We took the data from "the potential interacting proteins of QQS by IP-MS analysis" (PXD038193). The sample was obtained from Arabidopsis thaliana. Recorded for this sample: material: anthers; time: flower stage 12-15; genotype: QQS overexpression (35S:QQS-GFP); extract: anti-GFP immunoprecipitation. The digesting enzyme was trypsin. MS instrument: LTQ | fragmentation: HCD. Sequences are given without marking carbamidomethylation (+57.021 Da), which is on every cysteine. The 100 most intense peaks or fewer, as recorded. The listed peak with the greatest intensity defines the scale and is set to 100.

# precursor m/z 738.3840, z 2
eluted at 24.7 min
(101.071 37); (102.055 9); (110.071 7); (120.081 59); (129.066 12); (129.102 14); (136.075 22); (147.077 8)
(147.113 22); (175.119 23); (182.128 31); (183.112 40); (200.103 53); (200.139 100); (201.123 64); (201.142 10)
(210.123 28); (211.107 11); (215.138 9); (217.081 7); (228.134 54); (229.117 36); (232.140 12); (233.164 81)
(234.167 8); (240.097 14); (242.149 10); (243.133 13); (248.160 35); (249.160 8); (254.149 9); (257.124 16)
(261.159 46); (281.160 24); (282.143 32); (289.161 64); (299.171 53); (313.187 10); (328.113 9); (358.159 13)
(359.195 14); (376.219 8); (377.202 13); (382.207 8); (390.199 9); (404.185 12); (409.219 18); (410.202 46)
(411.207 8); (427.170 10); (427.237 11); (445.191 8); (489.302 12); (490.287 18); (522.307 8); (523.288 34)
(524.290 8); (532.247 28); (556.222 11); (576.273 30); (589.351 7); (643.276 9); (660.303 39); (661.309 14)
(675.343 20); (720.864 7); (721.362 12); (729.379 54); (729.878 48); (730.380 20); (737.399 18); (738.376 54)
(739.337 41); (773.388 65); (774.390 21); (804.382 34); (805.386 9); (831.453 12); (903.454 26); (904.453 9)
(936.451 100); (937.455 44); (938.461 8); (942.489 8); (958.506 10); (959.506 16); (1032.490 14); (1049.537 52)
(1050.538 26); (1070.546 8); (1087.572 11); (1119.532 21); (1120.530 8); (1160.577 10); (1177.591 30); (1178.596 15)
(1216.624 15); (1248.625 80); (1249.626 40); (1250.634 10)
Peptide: QVAQLYLQQDNR
Est. probability: 99%
Close rivals: n/a
Mods: none
Formula: C63H102N20O21
Calculated mass: 1474.7528 Da
Error: +0.4 ppm
Matched intensity: 56%
Cleavages seen: 10 of 11
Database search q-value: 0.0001
Neutral mass: 1474.753 Da
Order taken from the database: Q1-V2
Peak labels: 101.071 [a1]; 136.075 [Imm-Y]; 175.119 [y1]; 200.103 [AQ internal]; 200.139 [a2]; 201.142 [a2 M+1]; 210.123 [b2-H2O]; 211.107 [b2-NH3]; 228.134 [b2]; 242.149 [QL internal]; 257.124 [QQ internal]; 281.160 [b3-H2O]; 282.143 [b3-NH3]; 289.161 [y2]; 299.171 [b3]; 313.187 [AQL internal]; 404.185 [y3]; 409.219 [b4-H2O]; 410.202 [b4-NH3]; 411.207 [b4-NH3 M+1]; 522.307 [b5-H2O]; 523.288 [b5-NH3]; 524.290 [b5-NH3 M+1]; 532.247 [y4]; 643.276 [y5-NH3]; 660.303 [y5]; 661.309 [y5 M+1]; 729.379 [p-H2O(2+)]; 729.878 [p-H2O(2+) M+1]; 730.380 [p-H2O(2+) M+2]; 773.388 [y6]; 774.390 [y6 M+1]; 936.451 [y7]; 937.455 [y7 M+1]; 938.461 [y7 M+2]; 1049.537 [y8]; 1050.538 [y8 M+1]; 1160.577 [y9-NH3]; 1177.591 [y9]; 1178.596 [y9 M+1]; 1248.625 [y10]; 1249.626 [y10 M+1]; 1250.634 [y10 M+2]
Probably mixed in: DIESEVEVSQEGR, charge 2, m/z 738.84; its peaks: 229.117 [b2]; 232.140 [y2]; 358.159 [b3]; 445.191 [b4]; 576.273 [y5]; 675.343 [y6]; 804.382 [y7]; 903.454 [y8]; 1032.490 [y9]